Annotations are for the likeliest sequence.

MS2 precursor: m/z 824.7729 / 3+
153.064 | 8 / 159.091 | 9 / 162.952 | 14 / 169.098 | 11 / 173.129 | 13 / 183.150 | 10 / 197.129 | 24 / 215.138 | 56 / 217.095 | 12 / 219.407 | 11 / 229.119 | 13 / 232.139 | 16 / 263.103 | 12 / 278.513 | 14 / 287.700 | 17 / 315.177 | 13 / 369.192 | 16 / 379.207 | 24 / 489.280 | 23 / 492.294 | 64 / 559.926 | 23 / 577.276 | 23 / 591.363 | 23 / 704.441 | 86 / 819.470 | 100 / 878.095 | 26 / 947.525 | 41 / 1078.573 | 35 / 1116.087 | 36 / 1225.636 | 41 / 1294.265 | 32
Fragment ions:
- 232.139: y2
- 379.207: y3
- 492.294: y4
- 591.363: y5
- 704.441: y6
- 819.470: y7
- 947.525: y8
- 1078.573: y9
- 1225.636: y10
- 215.138: a2
- 169.098: internal-PA
- 197.129: internal-PV
- 229.119: internal-DL
Shortlist:
1. ELPAGQREPVGLFMQDLVLFGR - 90%
Chemical formula: C112H178N30O31S
Neutral mass: 2471.297 Da
Specificity: one end was not made by the enzyme
Order taken from the database: E1-L12, G21-R22

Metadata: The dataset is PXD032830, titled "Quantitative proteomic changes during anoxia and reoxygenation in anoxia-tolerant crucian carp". Conditions of this sample: organism: Carassius carassius. enzyme=trypsin. Data were collected on Q Exactive.